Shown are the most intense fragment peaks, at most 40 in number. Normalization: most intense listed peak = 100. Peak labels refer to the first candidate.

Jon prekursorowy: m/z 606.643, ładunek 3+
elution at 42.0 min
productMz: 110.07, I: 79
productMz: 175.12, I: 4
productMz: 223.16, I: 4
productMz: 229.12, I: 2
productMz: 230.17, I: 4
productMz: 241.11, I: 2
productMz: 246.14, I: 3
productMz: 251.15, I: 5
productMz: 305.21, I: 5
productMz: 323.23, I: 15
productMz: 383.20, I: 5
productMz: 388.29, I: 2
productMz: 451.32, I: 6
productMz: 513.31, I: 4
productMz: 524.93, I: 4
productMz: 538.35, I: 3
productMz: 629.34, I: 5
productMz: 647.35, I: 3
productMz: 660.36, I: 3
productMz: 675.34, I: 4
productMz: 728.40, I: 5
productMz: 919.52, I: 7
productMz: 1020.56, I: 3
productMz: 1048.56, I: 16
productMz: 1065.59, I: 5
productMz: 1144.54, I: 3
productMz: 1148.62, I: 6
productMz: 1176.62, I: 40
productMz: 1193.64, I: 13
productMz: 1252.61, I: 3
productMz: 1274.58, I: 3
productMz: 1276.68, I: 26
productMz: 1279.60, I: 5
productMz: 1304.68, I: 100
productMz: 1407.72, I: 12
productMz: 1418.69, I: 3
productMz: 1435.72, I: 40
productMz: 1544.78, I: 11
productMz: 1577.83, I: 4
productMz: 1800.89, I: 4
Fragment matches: 110.07 H immonium; 223.16 int HL-CO; 229.12 y2-NH3; 246.14 y2; 251.15 int HL; 305.21 intact tag; 383.20 y3; 660.36 b3-NH3; 919.52 b5; 1020.56 a6; 1048.56 b6; 1148.62 a7; 1176.62 b7; 1276.68 a8; 1304.68 b8; 1407.72 a9; 1418.69 b9-NH3; 1435.72 b9
Candidates, best first: {"(+304.21)-RSELEEQQMHLN": "very strong"}
Chemical formula: C69[13C]7H125N21[15N]2O26S | Calculated monoisotopic mass: 1816.9062 Da | Measured neutral mass: 1816.907 Da | Specificity: one end was not made by the enzyme | Residues the ladder does not order: R1-E5, L11-N12

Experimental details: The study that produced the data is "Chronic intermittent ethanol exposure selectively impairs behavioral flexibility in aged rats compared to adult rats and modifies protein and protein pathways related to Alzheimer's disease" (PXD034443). The sample comes from Rattus norvegicus. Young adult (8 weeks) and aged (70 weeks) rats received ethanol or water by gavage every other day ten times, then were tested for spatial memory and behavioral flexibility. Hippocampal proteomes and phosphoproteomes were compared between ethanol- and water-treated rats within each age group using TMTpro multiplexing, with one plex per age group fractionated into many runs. Experimental condition: material: hippocampus; time: young adult (8 weeks old at start); tmt mix: ethanol gavage and water gavage rats; fraction: 9. Protease for the digest: trypsin. Source instrument: Q Exactive HF.